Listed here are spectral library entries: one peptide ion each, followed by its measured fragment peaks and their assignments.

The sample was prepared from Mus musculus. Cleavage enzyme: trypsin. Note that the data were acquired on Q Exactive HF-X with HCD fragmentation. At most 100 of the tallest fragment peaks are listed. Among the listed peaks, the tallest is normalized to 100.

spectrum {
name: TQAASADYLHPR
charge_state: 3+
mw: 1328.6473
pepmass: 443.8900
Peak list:
[98.024] 2
[99.056] 4
[120.081] 28
[129.102] 41
[143.118] 77
[147.113] 25
[158.092] 28 y1-NH3
[175.119] 30 y1
[215.139] 7
[230.113] 9 b2
[251.150] 5
[272.172] 45 y2
[275.208] 5
[294.181] 9
[315.131] 6
[349.713] 26
[358.719] 100
[359.028] 12
[409.229] 9 y3
[432.222] 9
[442.231] 12
[450.754] 34
[507.296] 33
[562.812] 9
[570.326] 9
[571.817] 27
[607.335] 8
[612.328] 16
[619.378] 12
[685.376] 6 y5
[701.315] 3
[703.432] 2
[716.429] 44
[731.345] 3
[754.323] 2
[800.404] 4 y6
[812.439] 2
[815.359] 2
[871.438] 2 y7
[883.474] 4
[900.496] 1
[958.469] 4 y8
}
ID confidence: confident

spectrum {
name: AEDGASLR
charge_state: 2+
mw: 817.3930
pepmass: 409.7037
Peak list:
[60.045] 6 Imm-S
[70.066] 31
[72.081] 20
[84.045] 10 Imm-E-H2O
[84.081] 44
[86.097] 60 Imm-L/I
[102.055] 34 Imm-E
[110.072] 33
[120.081] 28
[129.102] 42
[173.092] 100 a2
[175.119] 33 y1
[201.087] 42 b2
[234.145] 8
[237.122] 17
[244.092] 7 int(DGA)
[245.077] 8 int(ED)
[276.133] 8
[313.150] 3
[316.112] 3 b3
[345.188] 17
[370.693] 3
[375.235] 17 y3
[446.270] 6 y4
[462.718] 3
[503.294] 40 y5
[503.722] 3
[520.710] 2
[556.309] 7
[576.305] 2
[600.319] 4
[618.320] 67 y6
[637.284] 3
[647.337] 2
[671.394] 2
[704.361] 9
[705.353] 3
[729.354] 3 y7-H2O
[747.364] 3 y7
}
ID confidence: confident

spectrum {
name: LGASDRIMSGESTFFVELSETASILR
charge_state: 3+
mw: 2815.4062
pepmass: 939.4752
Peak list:
[195.113] 2
[197.129] 4
[198.088] 1
[199.072] 1
[199.108] 2
[199.181] 3
[201.124] 8 int(LS)
[219.150] 9 int(FV-CO)
[229.118] 9 int(VE)
[247.145] 8 int(FV)
[288.204] 14 y2
[295.144] 7 int(FF)
[305.117] 6
[312.155] 3
[318.142] 4
[339.166] 17
[373.118] 3
[376.189] 6 int(FVE)
[401.287] 8 y3
[424.256] 3
[452.252] 13
[488.321] 23 y4
[551.322] 11
[559.268] 9 b11^2
[559.357] 17 y5
[586.332] 28
[593.784] 5 b12-H2O^2
[635.300] 15
[644.305] 20 b13-H2O^2
[660.406] 33 y6
[714.390] 17
[717.841] 13 b14-H2O^2
[727.343] 9
[789.449] 40 y7
[800.374] 8 b15^2
[813.464] 9
[844.435] 17 b8
[876.482] 100 y8
[931.474] 11 b9
[989.563] 52 y9
[1004.438] 5
[1011.458] 4
[1024.512] 7
[1054.587] 5
[1055.577] 3
[1081.050] 3
[1117.531] 17 b11
[1118.604] 74 y10
[1198.650] 10
[1205.591] 10
[1217.674] 38 y11
[1287.603] 14 b13-H2O
[1305.616] 17 b13
[1327.697] 15
[1364.742] 24 y12
[1424.691] 7 a14
[1426.741] 6
[1452.680] 25 b14
[1511.804] 5 y13
[1512.819] 6 y13 isotope
[1571.753] 5 a15
[1599.751] 14 b15
[1670.826] 3 a16
[1698.819] 6 b16
[1827.853] 4 b17
}
ID confidence: confident